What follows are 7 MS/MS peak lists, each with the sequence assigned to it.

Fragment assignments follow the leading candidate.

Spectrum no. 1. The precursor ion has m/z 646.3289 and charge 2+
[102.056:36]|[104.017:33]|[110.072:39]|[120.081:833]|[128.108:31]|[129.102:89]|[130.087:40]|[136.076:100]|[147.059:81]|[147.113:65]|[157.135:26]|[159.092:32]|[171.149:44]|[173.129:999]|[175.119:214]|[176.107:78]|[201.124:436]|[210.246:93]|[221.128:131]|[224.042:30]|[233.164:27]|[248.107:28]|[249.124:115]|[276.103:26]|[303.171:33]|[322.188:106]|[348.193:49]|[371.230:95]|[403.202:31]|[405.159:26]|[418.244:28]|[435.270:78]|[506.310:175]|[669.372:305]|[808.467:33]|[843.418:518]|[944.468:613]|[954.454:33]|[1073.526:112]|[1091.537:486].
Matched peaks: 175.119 -> y1 +R | 322.188 -> y2 +F | 435.270 -> y3 +L | 506.310 -> y4 +A | 669.372 -> y5 +Y | 843.418 -> y6 +C[+71.0371] | 944.468 -> y7 +T | 1091.537 -> y8 +F | 201.124 -> b2 +SL | 348.193 -> b3 +F | 418.244 -> y3-NH3 | 1073.526 -> y8-H2O | 173.129 -> a2 | 221.128 -> internal-FT-CO | 248.107 -> internal-TC[+71.0371]-CO | 249.124 -> internal-FT | 276.103 -> internal-TC[+71.0371] | 120.081 -> immonium F | 136.076 -> immonium Y
Call: SLFTC[+71.0371]YALFR, probability 90%

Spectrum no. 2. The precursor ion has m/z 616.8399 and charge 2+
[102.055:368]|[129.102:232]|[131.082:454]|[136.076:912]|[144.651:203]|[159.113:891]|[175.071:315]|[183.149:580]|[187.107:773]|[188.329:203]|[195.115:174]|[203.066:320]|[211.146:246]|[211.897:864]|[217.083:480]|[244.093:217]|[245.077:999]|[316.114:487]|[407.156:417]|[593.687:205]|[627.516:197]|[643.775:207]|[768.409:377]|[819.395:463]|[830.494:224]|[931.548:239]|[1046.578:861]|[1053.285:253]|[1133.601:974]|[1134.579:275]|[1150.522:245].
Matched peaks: 830.494 -> y7 | 931.548 -> y8 +T | 1046.578 -> y9 +D | 1133.601 -> y10 +S | 187.107 -> b2 +VS | 129.102 -> y1-H2O | 159.113 -> a2 | 102.055 -> immonium E
Call: VSDTTNELLLK, probability 90%

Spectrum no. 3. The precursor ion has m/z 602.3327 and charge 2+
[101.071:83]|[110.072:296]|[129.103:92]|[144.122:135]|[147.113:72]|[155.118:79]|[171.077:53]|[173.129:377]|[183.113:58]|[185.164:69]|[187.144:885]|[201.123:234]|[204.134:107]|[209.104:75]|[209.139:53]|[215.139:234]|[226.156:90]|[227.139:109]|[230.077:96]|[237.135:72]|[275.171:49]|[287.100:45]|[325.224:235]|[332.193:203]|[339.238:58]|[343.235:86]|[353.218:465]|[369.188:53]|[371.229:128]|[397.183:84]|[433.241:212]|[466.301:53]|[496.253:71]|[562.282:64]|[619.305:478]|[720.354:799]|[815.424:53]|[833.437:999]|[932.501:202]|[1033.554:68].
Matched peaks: 147.113 -> y1 +K | 204.134 -> y2 +G | 275.171 -> y3 +A | 332.193 -> y4 +G | 433.241 -> y5 +T | 562.282 -> y6 +E | 619.305 -> y7 +G | 720.354 -> y8 +T | 833.437 -> y9 +L | 932.501 -> y10 +V | 1033.554 -> y11 +T | 371.229 -> b4 | 129.103 -> y1-H2O | 815.424 -> y9-H2O | 353.218 -> b4-H2O | 466.301 -> b5-H2O | 343.235 -> a4 | 173.129 -> internal-TV-CO | 183.113 -> internal-TV-H2O | 187.144 -> internal-LT-CO | 201.123 -> internal-TV | 215.139 -> internal-LT
Call: GLTVLTGETGAGK, probability 99%

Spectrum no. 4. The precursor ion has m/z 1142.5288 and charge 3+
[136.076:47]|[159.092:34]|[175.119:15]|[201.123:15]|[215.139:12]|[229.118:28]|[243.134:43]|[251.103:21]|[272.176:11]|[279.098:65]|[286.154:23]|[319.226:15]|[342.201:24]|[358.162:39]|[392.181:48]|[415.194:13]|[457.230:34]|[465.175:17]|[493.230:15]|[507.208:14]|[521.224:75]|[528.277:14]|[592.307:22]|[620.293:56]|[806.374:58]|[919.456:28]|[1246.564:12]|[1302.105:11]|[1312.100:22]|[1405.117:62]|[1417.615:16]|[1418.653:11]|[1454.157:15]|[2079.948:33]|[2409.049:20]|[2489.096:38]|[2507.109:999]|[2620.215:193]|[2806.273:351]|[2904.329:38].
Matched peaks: 175.119 -> y1 +R | 1417.615 -> y12 | 2079.948 -> y17 | 2507.109 -> y21 | 2620.215 -> y22 +I | 2806.273 -> y23 +W | 279.098 -> b2 +YD | 392.181 -> b3 +I | 521.224 -> b4 +E | 620.293 -> b5 +V | 806.374 -> b6 +W | 919.456 -> b7 +I | 2489.096 -> y21-H2O | 1302.105 -> y22-NH3(2+) | 251.103 -> a2 | 493.230 -> a4 | 201.123 -> internal-IS | 215.139 -> internal-IE-CO | 229.118 -> internal-DI | 243.134 -> internal-IE | 286.154 -> internal-VW | 342.201 -> internal-IEV | 358.162 -> internal-DIE | 415.194 -> internal-EVW | 457.230 -> internal-DIEV | 528.277 -> internal-IEVW | 136.076 -> immonium Y | 159.092 -> immonium W
Call: YDIEVWIPSQDTYREISSC[+71.0371]SNFEAFQAR, probability 90%

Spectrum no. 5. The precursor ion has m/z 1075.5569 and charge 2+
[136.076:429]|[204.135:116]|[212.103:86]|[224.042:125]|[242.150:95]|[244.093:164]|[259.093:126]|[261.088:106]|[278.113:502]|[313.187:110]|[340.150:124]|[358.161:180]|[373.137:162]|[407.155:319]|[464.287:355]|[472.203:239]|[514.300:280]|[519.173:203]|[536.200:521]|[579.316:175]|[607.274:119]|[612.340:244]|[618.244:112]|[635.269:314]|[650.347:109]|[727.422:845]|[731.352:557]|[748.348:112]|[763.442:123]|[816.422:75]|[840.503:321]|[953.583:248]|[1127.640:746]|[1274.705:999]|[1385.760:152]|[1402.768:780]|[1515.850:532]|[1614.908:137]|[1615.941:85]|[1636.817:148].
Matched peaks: 204.135 -> y2 +GK | 514.300 -> y5 +PNV | 727.422 -> y7 +GR | 840.503 -> y8 +I | 953.583 -> y9 +L | 1127.640 -> y10 +C[+71.0371] | 1274.705 -> y11 +F | 1402.768 -> y12 +Q | 1515.850 -> y13 +I | 1614.908 -> y14 +V | 278.113 -> b2 +YN | 407.155 -> b3 +E | 536.200 -> b4 +E | 635.269 -> b5 +V | 748.348 -> b6 +I | 1636.817 -> b13 | 261.088 -> b2-NH3 | 519.173 -> b4-NH3 | 618.244 -> b5-NH3 | 607.274 -> a5 | 212.103 -> internal-PN | 242.150 -> internal-IQ | 244.093 -> internal-NE | 259.093 -> internal-EE | 340.150 -> internal-EEV-H2O | 358.161 -> internal-EEV | 373.137 -> internal-NEE | 472.203 -> internal-NEEV | 136.076 -> immonium Y
Call: YNEEVIQFC[+71.0371]LIGRPNVGK, probability 90%

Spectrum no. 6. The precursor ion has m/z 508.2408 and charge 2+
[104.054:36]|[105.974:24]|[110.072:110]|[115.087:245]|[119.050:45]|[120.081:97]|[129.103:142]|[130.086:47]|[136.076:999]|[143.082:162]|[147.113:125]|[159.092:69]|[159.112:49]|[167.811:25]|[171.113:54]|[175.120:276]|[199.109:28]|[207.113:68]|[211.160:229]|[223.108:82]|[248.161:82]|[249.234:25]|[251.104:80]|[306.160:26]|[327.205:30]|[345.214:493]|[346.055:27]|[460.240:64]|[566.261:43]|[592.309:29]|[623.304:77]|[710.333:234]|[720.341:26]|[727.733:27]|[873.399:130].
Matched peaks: 147.113 -> y1 +K | 248.161 -> y2 +T | 345.214 -> y3 +P | 460.240 -> y4 +D | 623.304 -> y5 +Y | 710.333 -> y6 +S | 873.399 -> y7 +Y | 143.082 -> b2 +AA | 129.103 -> y1-H2O | 130.086 -> y1-NH3 | 327.205 -> y3-H2O | 115.087 -> a2 | 171.113 -> internal-PT-CO | 199.109 -> internal-PT | 223.108 -> internal-YS-CO | 251.104 -> internal-YS | 136.076 -> immonium Y
Call: AAYSYDPTK, probability 99%

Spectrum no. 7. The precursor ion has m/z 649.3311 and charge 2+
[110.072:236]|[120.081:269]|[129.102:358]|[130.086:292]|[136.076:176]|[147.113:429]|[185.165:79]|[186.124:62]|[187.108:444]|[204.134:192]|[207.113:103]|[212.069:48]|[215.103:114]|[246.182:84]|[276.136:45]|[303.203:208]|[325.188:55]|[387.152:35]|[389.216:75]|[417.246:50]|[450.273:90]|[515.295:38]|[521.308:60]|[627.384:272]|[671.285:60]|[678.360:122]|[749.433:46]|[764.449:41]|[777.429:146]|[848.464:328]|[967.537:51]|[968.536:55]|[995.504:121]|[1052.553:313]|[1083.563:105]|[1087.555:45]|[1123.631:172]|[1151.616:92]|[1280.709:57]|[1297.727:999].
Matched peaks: 147.113 -> y1 +K | 204.134 -> y2 +G | 303.203 -> y3 +V | 417.246 -> y4 +N | 627.384 -> y6 +PL | 764.449 -> y7 +H | 968.536 -> y9 +GF | 1083.563 -> y10 +D | 215.103 -> b2 +DV | 387.152 -> b4 +DG | 671.285 -> b6 +FH | 129.102 -> y1-H2O | 130.086 -> y1-NH3 | 186.124 -> y2-H2O | 187.108 -> a2 | 325.188 -> internal-PLN | 110.072 -> immonium H | 120.081 -> immonium F
Call: DVDGFHPLNVGK, probability 99%

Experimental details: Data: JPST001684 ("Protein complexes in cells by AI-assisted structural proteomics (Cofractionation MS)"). The sample was prepared from Bacillus subtilis subsp. subtilis str. 168. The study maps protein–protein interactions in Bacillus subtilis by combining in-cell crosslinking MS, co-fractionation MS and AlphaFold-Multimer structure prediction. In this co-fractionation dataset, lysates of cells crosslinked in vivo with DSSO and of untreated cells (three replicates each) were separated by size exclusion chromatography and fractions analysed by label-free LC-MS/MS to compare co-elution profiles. B. subtilis 168 cells crosslinked in cell with DSSO or untreated, lysed, native size-exclusion co-fractionation, trypsin digestion, C18 cleanup; label-free LC-MS/MS on Q Exactive HF with Ultimate 3000, 90 min gradient; MaxQuant peak lists. Proteins were digested with trypsin.